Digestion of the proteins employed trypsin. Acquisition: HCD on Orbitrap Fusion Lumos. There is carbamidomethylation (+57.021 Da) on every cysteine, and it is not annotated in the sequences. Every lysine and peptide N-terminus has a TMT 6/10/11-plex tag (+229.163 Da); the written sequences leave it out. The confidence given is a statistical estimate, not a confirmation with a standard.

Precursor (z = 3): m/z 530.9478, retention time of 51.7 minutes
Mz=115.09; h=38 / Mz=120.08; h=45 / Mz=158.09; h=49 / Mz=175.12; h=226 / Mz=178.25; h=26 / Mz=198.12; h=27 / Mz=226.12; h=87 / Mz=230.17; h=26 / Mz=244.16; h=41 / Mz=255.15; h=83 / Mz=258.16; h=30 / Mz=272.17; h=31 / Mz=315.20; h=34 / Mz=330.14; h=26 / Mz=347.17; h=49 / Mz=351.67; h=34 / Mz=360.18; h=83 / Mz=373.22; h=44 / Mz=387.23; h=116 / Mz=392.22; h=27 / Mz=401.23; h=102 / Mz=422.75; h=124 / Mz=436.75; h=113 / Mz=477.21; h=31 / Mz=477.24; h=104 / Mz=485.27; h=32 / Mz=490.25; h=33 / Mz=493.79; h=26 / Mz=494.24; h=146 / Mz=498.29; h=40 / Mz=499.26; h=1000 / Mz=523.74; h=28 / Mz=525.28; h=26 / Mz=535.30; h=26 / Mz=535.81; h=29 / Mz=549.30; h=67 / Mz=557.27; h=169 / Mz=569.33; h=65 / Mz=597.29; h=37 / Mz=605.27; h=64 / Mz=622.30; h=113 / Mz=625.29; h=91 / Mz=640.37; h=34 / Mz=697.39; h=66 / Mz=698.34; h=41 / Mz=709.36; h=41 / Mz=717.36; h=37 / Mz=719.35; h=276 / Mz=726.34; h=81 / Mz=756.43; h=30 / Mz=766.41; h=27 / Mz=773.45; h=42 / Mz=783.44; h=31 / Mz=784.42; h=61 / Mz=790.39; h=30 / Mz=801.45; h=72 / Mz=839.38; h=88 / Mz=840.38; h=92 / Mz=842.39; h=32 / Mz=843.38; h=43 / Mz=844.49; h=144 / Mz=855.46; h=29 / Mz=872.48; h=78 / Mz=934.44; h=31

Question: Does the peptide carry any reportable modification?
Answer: None to report.

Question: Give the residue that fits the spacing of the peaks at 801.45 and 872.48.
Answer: It works out to 71.03, which fits alanine (A) (residue mass 71.04).

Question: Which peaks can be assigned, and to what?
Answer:
m/z 120.08: imm. F
m/z 158.09: y1-NH3
m/z 175.12: y1
m/z 198.12: int. PQ-CO
m/z 226.12: int. PQ
m/z 230.17: tag ion
m/z 258.16: b2++
m/z 330.14: y3-NH3
m/z 347.17: y3
m/z 351.67: y6-NH3++
m/z 360.18: y6++
m/z 392.22: b6-H2O++
m/z 401.23: b6++
m/z 436.75: b7++
m/z 477.21: y4-NH3
m/z 485.27: b8++
m/z 494.24: y4
m/z 498.29: b2-NH3
m/z 525.28: p-NH3+++
m/z 549.30: b9++
m/z 569.33: b3-NH3
m/z 605.27: y5-NH3
m/z 622.30: y5
m/z 640.37: b4-NH3
m/z 697.39: b5-NH3
m/z 719.35: y6
m/z 773.45: a6
m/z 783.44: b6-H2O
m/z 784.42: b6-NH3
m/z 790.39: y7
m/z 801.45: b6
m/z 844.49: a7
m/z 855.46: b7-NH3
m/z 872.48: b7
m/z 934.44: y9

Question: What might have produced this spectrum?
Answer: REAAGSAPQFGDR, 99%